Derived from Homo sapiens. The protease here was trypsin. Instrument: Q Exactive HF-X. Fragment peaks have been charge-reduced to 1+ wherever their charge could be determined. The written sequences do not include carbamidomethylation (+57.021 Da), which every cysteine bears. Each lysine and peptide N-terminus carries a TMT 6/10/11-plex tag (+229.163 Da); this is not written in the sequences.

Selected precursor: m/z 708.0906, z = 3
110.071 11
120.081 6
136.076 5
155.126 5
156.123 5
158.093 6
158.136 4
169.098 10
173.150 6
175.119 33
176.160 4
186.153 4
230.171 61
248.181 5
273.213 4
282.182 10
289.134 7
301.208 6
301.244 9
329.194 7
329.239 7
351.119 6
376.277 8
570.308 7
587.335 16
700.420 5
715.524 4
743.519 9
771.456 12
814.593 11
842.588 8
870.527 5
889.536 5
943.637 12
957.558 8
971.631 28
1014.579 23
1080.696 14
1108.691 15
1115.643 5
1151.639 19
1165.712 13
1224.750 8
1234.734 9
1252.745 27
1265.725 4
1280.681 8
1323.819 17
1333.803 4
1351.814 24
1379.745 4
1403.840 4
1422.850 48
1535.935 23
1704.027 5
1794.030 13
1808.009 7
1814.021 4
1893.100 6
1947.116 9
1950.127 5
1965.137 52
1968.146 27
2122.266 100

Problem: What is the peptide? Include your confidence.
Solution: VGKVEHGSVALPAIMR (near certain)

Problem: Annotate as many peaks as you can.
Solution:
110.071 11 imm H
120.081 6 n/a
136.076 5 n/a
155.126 5 n/a
156.123 5 n/a
158.093 6 y1-NH3
158.136 4 n/a
169.098 10 internal PA
173.150 6 n/a
175.119 33 y1
176.160 4 n/a
186.153 4 n/a
230.171 61 whole tag
248.181 5 n/a
273.213 4 n/a
282.182 10 internal ALP
289.134 7 y2-NH3
301.208 6 n/a
301.244 9 a1
329.194 7 n/a
329.239 7 b1
351.119 6 n/a
376.277 8 n/a
570.308 7 y5-NH3
587.335 16 y5
700.420 5 y6
715.524 4 a3
743.519 9 b3
771.456 12 y7
814.593 11 a4
842.588 8 b4
870.527 5 y8
889.536 5 n/a
943.637 12 a5
957.558 8 y9
971.631 28 b5
1014.579 23 y10
1080.696 14 a6
1108.691 15 b6
1115.643 5 n/a
1151.639 19 y11
1165.712 13 b7
1224.750 8 a8
1234.734 9 b8-H2O
1252.745 27 b8
1265.725 4 n/a
1280.681 8 y12
1323.819 17 a9
1333.803 4 b9-H2O
1351.814 24 b9
1379.745 4 y13
1403.840 4 n/a
1422.850 48 b10
1535.935 23 b11
1704.027 5 b13
1794.030 13 y15
1808.009 7 n/a
1814.021 4 n/a
1893.100 6 n/a
1947.116 9 n/a
1950.127 5 n/a
1965.137 52 n/a
1968.146 27 n/a
2122.266 100 prec

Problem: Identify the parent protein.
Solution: Talin-1 (TLN1, Q9Y490), residues 439 to 454.

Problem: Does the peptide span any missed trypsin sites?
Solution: Number missed: 1, directly after K3.

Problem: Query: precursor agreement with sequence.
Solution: Using the theoretical m/z of 708.0905, one obtains an error of +0.1 ppm.

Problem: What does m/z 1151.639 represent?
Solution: You are looking at y11 at m/z 1151.639, which corresponds to the last 11 residues (HGSVALPAIMR), charge 1+.